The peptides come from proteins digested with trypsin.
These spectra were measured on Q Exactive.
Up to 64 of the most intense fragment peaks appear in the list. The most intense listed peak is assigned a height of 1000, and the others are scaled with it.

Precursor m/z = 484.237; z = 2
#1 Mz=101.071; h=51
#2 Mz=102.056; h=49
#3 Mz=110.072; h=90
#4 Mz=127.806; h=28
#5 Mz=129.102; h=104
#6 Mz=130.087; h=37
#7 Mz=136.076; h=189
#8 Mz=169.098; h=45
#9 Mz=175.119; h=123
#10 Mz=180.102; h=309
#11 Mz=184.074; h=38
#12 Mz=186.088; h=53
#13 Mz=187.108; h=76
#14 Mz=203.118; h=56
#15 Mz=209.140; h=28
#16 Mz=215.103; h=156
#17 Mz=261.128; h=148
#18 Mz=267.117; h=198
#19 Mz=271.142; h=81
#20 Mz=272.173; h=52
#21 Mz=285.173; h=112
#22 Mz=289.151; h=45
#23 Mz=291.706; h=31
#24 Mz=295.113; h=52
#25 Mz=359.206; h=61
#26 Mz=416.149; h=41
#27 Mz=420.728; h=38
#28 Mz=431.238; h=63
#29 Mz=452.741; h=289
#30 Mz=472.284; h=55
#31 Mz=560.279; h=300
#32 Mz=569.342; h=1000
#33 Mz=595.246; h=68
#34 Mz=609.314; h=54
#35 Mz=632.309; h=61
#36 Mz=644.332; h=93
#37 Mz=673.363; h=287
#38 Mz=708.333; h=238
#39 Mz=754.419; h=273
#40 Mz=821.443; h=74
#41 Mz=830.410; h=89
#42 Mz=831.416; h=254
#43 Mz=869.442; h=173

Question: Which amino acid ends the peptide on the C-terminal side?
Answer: R, that is, arginine.

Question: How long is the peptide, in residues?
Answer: Peptide length = 7 residues.

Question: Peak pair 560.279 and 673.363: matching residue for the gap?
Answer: The spacing of 113.084 matches leucine or isoleucine (L/I), whose residue mass is 113.084.

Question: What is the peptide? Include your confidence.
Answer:
1. M(ox)FIEQQR | 98%

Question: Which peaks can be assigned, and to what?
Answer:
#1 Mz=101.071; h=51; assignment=Q immonium
#2 Mz=102.056; h=49; assignment=E immonium
#3 Mz=110.072; h=90; assignment=?
#4 Mz=127.806; h=28; assignment=?
#5 Mz=129.102; h=104; assignment=?
#6 Mz=130.087; h=37; assignment=?
#7 Mz=136.076; h=189; assignment=?
#8 Mz=169.098; h=45; assignment=?
#9 Mz=175.119; h=123; assignment=y1
#10 Mz=180.102; h=309; assignment=?
#11 Mz=184.074; h=38; assignment=?
#12 Mz=186.088; h=53; assignment=?
#13 Mz=187.108; h=76; assignment=?
#14 Mz=203.118; h=56; assignment=?
#15 Mz=209.140; h=28; assignment=?
#16 Mz=215.103; h=156; assignment=?
#17 Mz=261.128; h=148; assignment=?
#18 Mz=267.117; h=198; assignment=a2
#19 Mz=271.142; h=81; assignment=?
#20 Mz=272.173; h=52; assignment=?
#21 Mz=285.173; h=112; assignment=?
#22 Mz=289.151; h=45; assignment=?
#23 Mz=291.706; h=31; assignment=?
#24 Mz=295.113; h=52; assignment=b2
#25 Mz=359.206; h=61; assignment=?
#26 Mz=416.149; h=41; assignment=?
#27 Mz=420.728; h=38; assignment=?
#28 Mz=431.238; h=63; assignment=y3
#29 Mz=452.741; h=289; assignment=?
#30 Mz=472.284; h=55; assignment=?
#31 Mz=560.279; h=300; assignment=y4
#32 Mz=569.342; h=1000; assignment=?
#33 Mz=595.246; h=68; assignment=?
#34 Mz=609.314; h=54; assignment=?
#35 Mz=632.309; h=61; assignment=?
#36 Mz=644.332; h=93; assignment=?
#37 Mz=673.363; h=287; assignment=y5
#38 Mz=708.333; h=238; assignment=?
#39 Mz=754.419; h=273; assignment=?
#40 Mz=821.443; h=74; assignment=?
#41 Mz=830.410; h=89; assignment=?
#42 Mz=831.416; h=254; assignment=?
#43 Mz=869.442; h=173; assignment=?

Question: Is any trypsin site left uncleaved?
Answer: Zero missed sites.

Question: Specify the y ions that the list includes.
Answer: y1, y3, y4 and y5.